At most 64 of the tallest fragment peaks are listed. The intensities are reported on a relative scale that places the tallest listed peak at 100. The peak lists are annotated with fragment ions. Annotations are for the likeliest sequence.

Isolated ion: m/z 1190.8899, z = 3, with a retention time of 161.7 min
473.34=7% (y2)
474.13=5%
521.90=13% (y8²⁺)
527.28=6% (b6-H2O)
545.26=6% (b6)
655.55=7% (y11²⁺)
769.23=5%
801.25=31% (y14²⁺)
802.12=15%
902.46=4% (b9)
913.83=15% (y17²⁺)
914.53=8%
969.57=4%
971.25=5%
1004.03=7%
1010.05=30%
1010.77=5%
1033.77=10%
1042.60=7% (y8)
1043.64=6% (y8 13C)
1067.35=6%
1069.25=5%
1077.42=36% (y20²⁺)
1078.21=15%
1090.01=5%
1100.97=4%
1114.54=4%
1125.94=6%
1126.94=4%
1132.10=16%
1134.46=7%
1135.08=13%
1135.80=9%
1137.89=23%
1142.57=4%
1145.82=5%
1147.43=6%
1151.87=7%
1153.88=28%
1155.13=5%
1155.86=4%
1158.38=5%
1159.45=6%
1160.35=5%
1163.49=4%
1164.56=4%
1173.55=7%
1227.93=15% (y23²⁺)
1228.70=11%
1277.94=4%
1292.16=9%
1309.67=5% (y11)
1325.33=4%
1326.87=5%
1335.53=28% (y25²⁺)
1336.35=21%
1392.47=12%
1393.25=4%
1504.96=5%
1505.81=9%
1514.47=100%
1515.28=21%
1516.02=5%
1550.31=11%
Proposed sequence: [+42.0106]-AGSDTAPFLSQADDPDDGPAPGHPGLPGPM[+15.9949]GNPK[+229.1629]
How sure: very likely
Modified residues: acetylation on the N-terminus, oxidation on M30 and a TMT 6/10/11-plex tag on K34 | Formula: C151[13C]4H233N40[15N]O54S | Calculated mass: 3569.6572 Da | Error: -2.6 ppm | Intensity explained: 26% | Backbone bonds with an ion: 9 of 33 | From protein: Protein spinster homolog 1 (Spns1, Q8R0G7) | Location: 2-35 | Protein's organism: Mus musculus | Observed mass: 3569.648 Da | Residues the ladder does not order: A1-A6, P7-L9, S10-Q11, A12-D14, P15-D17, G18-A20, P21-H23, P24-L26, P27-N32, P33-K34

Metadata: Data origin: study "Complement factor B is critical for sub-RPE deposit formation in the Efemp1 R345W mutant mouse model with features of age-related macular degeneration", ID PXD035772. The biological material was derived from Mus musculus. Digestion was done with trypsin. Fragment spectra were generated by CID and measured on Orbitrap Fusion Lumos. Expect fragment mass errors of up to 0.5 m/z.